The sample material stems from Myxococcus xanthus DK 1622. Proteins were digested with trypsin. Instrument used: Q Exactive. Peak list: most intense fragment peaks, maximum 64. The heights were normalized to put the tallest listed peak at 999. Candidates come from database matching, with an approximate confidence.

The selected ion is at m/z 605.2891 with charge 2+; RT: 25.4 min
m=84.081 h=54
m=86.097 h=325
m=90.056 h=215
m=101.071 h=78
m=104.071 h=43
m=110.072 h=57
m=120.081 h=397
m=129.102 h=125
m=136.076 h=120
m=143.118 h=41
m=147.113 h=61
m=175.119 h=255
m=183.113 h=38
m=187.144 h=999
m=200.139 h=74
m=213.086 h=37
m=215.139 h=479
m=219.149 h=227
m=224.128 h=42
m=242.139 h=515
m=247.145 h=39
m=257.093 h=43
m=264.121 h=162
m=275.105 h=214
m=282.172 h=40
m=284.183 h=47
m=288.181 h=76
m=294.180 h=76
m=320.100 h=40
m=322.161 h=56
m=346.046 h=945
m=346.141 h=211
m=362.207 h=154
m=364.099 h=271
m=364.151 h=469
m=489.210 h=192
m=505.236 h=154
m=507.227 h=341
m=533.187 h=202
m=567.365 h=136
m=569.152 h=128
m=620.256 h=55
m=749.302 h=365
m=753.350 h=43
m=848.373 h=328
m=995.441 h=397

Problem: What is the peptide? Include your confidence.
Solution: TLFVEDQSDR
Confidence in the match: very high, 99%

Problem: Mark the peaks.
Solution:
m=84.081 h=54 ?
m=86.097 h=325 imm L/I
m=90.056 h=215 ?
m=101.071 h=78 imm Q
m=104.071 h=43 ?
m=110.072 h=57 ?
m=120.081 h=397 imm F
m=129.102 h=125 ?
m=136.076 h=120 ?
m=143.118 h=41 ?
m=147.113 h=61 ?
m=175.119 h=255 y1
m=183.113 h=38 ?
m=187.144 h=999 a2
m=200.139 h=74 ?
m=213.086 h=37 ?
m=215.139 h=479 b2
m=219.149 h=227 int. FV-CO
m=224.128 h=42 ?
m=242.139 h=515 ?
m=247.145 h=39 int. FV
m=257.093 h=43 ?
m=264.121 h=162 ?
m=275.105 h=214 ?
m=282.172 h=40 ?
m=284.183 h=47 ?
m=288.181 h=76 ?
m=294.180 h=76 ?
m=320.100 h=40 ?
m=322.161 h=56 ?
m=346.046 h=945 ?
m=346.141 h=211 ?
m=362.207 h=154 b3
m=364.099 h=271 ?
m=364.151 h=469 ?
m=489.210 h=192 ?
m=505.236 h=154 y4
m=507.227 h=341 ?
m=533.187 h=202 ?
m=567.365 h=136 ?
m=569.152 h=128 ?
m=620.256 h=55 y5
m=749.302 h=365 y6
m=753.350 h=43 ?
m=848.373 h=328 y7
m=995.441 h=397 y8

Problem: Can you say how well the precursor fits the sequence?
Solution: Compared with the calculated m/z (605.2909), the error amounts to -3.0 ppm.

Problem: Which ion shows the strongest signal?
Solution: At m/z 187.144 the ion is a2, which denotes the first 2 residues (TL), charge 1+, minus CO.